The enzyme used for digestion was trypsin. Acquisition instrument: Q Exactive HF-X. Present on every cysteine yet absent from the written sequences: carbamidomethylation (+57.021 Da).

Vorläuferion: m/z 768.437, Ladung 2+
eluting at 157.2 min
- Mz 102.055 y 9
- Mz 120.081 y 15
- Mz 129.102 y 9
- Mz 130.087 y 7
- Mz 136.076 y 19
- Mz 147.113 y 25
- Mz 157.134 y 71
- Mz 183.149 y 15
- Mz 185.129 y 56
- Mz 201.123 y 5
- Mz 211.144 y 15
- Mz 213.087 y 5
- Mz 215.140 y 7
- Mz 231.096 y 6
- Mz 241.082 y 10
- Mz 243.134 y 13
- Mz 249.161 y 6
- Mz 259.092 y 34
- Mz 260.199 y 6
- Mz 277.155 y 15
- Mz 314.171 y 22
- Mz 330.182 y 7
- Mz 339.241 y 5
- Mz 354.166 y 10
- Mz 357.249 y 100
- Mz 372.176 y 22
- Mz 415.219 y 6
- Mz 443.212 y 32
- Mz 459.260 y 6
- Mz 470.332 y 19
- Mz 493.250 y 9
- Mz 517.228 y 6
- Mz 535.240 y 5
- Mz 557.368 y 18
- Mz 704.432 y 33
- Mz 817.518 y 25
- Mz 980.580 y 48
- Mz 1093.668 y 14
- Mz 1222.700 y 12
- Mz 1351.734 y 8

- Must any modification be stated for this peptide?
  None.

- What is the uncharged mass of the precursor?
  1534.859 Da, calculated as (m/z − 1.00728) × 2.

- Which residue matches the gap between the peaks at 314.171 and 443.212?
  Spacing 129.041 -> glutamate (E), residue mass 129.043.

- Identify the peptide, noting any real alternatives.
  ALEEIYLFSLPIK
Confidence in the match: confident, 99%

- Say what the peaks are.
  - imm. E, 102.055
- imm. F, 120.081
- y(1)-H2O, 129.102
- y(1)-NH3, 130.087
- imm. Y, 136.076
- y(1), 147.113
- a(2), 157.134
- internal LP-CO, 183.149
- b(2), 185.129
- internal SL, 201.123
- internal LP, 211.144
- internal LE-CO, 215.140
- internal EE-CO, 231.096
- internal EE-H2O, 241.082
- internal LE, 243.134
- internal IY-CO, 249.161
- internal EE, 259.092
- y(2), 260.199
- internal IY, 277.155
- b(3), 314.171
- y(3)-H2O, 339.241
- internal LEE-H2O, 354.166
- y(3), 357.249
- internal LEE, 372.176
- a(4), 415.219
- b(4), 443.212
- y(4), 470.332
- internal EEIY, 535.240
- y(5), 557.368
- y(6), 704.432
- y(7), 817.518
- y(8), 980.580
- y(9), 1093.668
- y(10), 1222.700
- y(11), 1351.734

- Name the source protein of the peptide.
  Small ribosomal subunit protein uS5 (DPMN_029942, A0A9D4RFX4, Dreissena polymorpha), residues 74 to 86.